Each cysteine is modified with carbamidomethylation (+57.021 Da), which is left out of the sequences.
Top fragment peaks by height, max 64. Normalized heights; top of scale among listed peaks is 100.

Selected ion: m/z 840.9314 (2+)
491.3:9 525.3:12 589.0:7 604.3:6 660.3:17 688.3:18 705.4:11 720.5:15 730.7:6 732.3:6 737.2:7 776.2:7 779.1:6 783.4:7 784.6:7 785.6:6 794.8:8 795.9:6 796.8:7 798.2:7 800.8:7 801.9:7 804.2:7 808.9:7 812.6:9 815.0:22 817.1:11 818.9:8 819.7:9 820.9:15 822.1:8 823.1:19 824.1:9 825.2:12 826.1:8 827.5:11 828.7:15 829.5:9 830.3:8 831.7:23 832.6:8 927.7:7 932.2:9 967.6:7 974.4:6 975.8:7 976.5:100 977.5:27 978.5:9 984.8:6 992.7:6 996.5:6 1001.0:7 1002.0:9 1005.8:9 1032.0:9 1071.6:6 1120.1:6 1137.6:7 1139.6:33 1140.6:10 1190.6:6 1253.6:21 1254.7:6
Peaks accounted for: 491.3 is y4 | 604.3 is y5 | 732.3 is y6 | 976.5 is y8 | 1139.6 is y9 | 1253.6 is y10 | 720.5 is y11++ | 705.4 is b6 | 1190.6 is b10 | 525.3 is b5-NH3 | 688.3 is b6-NH3 | 977.5 is y8 isotope | 1140.6 is y9 isotope | 1254.7 is y10 isotope
Best candidate: IGAWNYPFQIASWK - 0.99
Mods: none; Elemental formula: C83H113N19O19; Calculated mass: 1679.8460 Da; Mass error: +1.3 ppm; Matched intensity: 39%; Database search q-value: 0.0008; Observed mass: 1679.848 Da

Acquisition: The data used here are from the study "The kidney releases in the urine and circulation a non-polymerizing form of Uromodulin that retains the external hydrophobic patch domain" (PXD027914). Sample species: Homo sapiens. Sample details: method: Orbitrap Fusion Lumos, trypsin digest, CID. The protease used was trypsin. The technique used to fragment the peptides was CID. Fragment m/z values are accurate only to about 0.5.